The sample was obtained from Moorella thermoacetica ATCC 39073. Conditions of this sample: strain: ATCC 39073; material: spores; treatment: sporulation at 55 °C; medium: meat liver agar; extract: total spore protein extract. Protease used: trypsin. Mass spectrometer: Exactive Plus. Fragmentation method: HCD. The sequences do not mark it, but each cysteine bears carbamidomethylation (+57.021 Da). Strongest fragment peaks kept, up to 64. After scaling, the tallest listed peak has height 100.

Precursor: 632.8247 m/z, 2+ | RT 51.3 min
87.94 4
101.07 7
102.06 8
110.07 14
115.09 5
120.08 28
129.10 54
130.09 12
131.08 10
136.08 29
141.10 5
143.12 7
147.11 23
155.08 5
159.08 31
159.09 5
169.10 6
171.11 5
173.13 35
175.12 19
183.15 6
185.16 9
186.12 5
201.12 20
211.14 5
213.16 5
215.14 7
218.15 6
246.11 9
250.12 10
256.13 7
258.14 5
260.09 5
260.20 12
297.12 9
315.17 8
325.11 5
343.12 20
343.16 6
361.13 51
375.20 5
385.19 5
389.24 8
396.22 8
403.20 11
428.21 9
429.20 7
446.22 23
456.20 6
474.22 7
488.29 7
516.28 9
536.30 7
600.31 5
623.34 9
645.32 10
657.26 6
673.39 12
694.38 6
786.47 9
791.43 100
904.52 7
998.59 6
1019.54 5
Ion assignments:
102.06 → E immonium
120.08 → F immonium
129.10 → y_1-H2O
130.09 → y_1-NH3
131.08 → a_2
141.10 → internal PA-CO
147.11 → y_1
159.08 → b_2
169.10 → internal PA
183.15 → internal IP-CO
211.14 → internal IP
246.11 → b_3
256.13 → internal PAS
258.14 → y_2-H2O
260.09 → internal GSD
343.12 → b_4-H2O
361.13 → b_4
389.24 → y_3
396.22 → y_7(2+)
403.20 → internal PASF
446.22 → a_5
474.22 → b_5
516.28 → internal PASFL
536.30 → y_4
623.34 → y_5
645.32 → internal PASFLE
694.38 → y_6
791.43 → y_7
904.52 → y_8
1019.54 → y_9
Peptide: TGSDIPASFLEK
Estimated probability: 0.99
Other contenders: none found
PTMs: none | Elemental formula: C56H89N13O20 | Theoretical neutral mass: 1263.6347 Da | Mass error: +0.1 ppm | Backbone bonds with an ion: 9 of 11 | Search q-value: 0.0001 | Measured neutral mass: 1263.635 Da